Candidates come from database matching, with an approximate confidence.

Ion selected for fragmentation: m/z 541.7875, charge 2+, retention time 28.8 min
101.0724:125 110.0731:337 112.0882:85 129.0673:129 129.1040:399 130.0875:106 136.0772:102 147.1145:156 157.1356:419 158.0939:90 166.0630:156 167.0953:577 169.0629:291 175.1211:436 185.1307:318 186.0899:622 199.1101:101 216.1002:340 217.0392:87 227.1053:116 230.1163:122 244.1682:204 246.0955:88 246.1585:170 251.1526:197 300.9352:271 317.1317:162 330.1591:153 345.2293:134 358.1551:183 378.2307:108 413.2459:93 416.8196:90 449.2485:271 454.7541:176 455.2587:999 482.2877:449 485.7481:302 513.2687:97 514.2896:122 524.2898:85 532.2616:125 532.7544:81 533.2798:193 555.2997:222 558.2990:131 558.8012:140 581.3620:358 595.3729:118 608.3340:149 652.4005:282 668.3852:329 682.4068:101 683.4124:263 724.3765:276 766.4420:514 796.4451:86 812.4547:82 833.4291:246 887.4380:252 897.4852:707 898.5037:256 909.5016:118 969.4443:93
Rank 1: GQMNAVHVAR
Assignment confidence: 99%
Lower-ranked matches: n/a
Modified residues: none
Formula: C44H75N17O13S
Theoretical neutral mass: 1081.5451 Da
Precursor error: +14.2 ppm
Intensity explained: 36%
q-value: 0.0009
Stretches of unproven order: none
Fragment ions: 101.0724 = Q immonium, 110.0731 = H immonium, 112.0882 = R-NH3 immonium, 158.0939 = a2, 169.0629 = b2-NH3, 175.1211 = y1, 186.0899 = b2, 246.1585 = y2, 317.1317 = b3, 345.2293 = y3, 449.2485 = y8(2+), 482.2877 = y4, 513.2687 = y9(2+), 533.2798 = precursor-NH3(2+), 581.3620 = y5, 652.4005 = y6, 766.4420 = y7, 897.4852 = y8

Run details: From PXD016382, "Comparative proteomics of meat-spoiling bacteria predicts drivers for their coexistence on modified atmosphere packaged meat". Enzyme: trypsin. For these measurements the instrument was Q Exactive HF-X and fragmentation was done by HCD.